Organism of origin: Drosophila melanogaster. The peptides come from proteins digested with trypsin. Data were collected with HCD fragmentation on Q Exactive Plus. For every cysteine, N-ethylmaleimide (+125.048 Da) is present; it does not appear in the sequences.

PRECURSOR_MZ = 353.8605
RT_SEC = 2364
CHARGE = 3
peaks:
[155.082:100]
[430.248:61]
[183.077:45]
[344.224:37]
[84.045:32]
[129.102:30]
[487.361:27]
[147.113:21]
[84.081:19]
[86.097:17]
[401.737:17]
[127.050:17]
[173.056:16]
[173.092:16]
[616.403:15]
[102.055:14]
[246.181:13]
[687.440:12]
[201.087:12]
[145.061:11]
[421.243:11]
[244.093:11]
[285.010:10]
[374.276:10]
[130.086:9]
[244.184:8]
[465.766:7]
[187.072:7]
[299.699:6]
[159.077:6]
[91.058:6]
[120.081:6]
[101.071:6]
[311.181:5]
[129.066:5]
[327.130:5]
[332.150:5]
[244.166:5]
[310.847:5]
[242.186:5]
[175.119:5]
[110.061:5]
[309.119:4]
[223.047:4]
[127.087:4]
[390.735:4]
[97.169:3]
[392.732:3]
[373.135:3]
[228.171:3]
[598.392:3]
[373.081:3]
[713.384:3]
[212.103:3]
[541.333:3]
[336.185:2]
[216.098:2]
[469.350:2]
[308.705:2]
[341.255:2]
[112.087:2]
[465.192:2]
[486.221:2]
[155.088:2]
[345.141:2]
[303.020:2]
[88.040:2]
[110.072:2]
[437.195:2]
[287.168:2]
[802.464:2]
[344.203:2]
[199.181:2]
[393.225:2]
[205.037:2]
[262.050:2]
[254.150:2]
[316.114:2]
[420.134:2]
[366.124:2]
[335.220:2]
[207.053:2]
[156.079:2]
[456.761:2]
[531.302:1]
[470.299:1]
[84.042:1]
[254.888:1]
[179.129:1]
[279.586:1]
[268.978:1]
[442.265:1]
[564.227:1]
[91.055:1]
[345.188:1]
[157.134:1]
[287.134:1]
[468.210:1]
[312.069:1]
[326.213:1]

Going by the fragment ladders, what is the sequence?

The neutral mass is 1058.560 Da for the 3+ precursor at m/z 353.8605.

y series, read from the C-terminus, beginning at water plus a proton (19.018):
y1 147.113: +128.095 = K
y2 246.181: +99.068 = V
y3 374.276: +128.095 = K
y4 487.361: +113.085 = L/I
y5 616.403: +129.042 = E
y6 687.440: +71.037 = A
y7 802.464: +115.024 = D
Beyond the last y ion, up to the whole peptide (MH+): 257.10 = possibly A + W, or E + Q (order not shown)

b series, reading in from the N-terminus, initial value a proton (1.007):
b2 201.087: +200.080 = possibly A + E (order not shown)
b4 373.135: +172.048 = possibly D + G (order not shown)

From b 201.087, y 802.464 and the neutral mass: 57.02 = G

So far the sequence reads <gap 200.080>GDAELKVK, with masses in place of the unread parts. L is written for L/I.

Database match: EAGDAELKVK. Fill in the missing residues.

The gap of 200.080 is EA, calculated 200.080.
The whole peptide comes to 1058.561 Da, against 1058.560 measured.

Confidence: firm, 99%
Fragment assignments: 84.045 immonium E-H2O, 84.081 immonium K-NH3, 86.097 immonium L/I, 88.040 immonium D, 101.071 int(AG-CO), 102.055 a1, 129.066 int(AG), 129.102 y1-H2O, 130.086 y1-NH3, 145.061 int(GD-CO), 147.113 y1, 159.077 int(DA-CO), 173.056 int(GD), 173.092 a2, 179.129 y3-NH3++, 183.077 b2-H2O, 187.072 int(DA), 201.087 b2, 228.171 y2-H2O, 242.186 int(LK), 244.093 int(AGD), 244.184 y4++, 246.181 y2, 287.168 y8+++, 299.699 y5-H2O++, 308.705 y5++, 310.847 y9+++, 311.181 y9+++ isotope, 316.114 int(DAE), 335.220 y6-H2O++, 341.255 int(LKV), 344.224 y6++, 345.141 a4, 373.135 b4, 374.276 y3, 392.732 y7-H2O++, 393.225 y7-NH3++, 401.737 y7++, 421.243 y8-H2O++, 430.248 y8++, 442.265 int(AELK), 456.761 y9-H2O++, 465.766 y9++, 469.350 y4-H2O, 470.299 int(ELKV), 487.361 y4, 598.392 y5-H2O, 616.403 y5, 687.440 y6, 802.464 y7